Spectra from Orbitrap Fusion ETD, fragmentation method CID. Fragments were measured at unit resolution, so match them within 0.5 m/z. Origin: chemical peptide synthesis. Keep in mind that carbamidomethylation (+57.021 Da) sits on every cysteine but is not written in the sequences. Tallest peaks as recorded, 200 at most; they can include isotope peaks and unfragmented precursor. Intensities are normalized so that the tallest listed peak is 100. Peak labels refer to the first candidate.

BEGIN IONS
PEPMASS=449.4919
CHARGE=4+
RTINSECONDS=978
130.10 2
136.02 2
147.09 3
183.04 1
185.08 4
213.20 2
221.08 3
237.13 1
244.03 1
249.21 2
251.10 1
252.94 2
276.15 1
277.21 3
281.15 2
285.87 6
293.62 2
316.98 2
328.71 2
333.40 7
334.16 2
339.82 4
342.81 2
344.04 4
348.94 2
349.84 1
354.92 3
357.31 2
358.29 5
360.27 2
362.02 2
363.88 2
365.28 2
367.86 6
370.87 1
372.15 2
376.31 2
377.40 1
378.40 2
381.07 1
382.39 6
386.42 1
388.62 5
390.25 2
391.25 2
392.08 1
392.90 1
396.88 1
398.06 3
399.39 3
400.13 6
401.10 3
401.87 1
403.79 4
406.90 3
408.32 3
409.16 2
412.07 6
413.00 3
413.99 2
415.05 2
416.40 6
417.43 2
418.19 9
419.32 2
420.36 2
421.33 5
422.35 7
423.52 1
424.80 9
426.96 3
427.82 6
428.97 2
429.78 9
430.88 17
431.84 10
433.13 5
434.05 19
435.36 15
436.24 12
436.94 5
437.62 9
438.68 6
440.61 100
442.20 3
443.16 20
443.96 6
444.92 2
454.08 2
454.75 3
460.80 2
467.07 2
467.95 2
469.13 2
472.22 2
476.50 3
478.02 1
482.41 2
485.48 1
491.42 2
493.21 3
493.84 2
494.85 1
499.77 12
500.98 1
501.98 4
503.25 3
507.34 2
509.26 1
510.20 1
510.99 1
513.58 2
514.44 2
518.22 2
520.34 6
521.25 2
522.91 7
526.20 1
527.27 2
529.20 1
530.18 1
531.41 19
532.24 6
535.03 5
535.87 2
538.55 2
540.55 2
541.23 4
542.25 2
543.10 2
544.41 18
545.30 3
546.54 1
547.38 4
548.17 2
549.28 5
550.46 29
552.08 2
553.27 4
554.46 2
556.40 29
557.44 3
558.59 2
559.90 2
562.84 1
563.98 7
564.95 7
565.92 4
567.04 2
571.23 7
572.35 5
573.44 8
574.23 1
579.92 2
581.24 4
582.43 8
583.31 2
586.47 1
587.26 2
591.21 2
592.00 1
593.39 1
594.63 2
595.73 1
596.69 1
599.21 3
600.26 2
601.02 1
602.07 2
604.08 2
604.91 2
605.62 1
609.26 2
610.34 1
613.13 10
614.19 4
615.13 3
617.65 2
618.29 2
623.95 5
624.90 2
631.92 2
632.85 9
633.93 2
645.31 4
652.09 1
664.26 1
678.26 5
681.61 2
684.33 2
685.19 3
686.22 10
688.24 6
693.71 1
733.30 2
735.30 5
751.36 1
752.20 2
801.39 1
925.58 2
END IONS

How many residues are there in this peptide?
Peptide length = 16 residues.

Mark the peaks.
147.09 is y1 | 434.05 is y4 | 684.33 is y6 | 632.85 is y11++ | 418.19 is b4 | 531.41 is b5 | 499.77 is b9++ | 556.40 is b10++ | 613.13 is b11++ | 550.46 is b15+++ | 419.32 is b4 iso1 | 532.24 is b5 iso1

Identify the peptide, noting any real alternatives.
RSSSLTTHQIIHTGEK 0.99

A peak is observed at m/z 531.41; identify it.
m/z 531.41: b5, the first 5 residues (RSSSL), charge 1+.

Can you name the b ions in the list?
b4, b5, b9, b10, b11 and b15.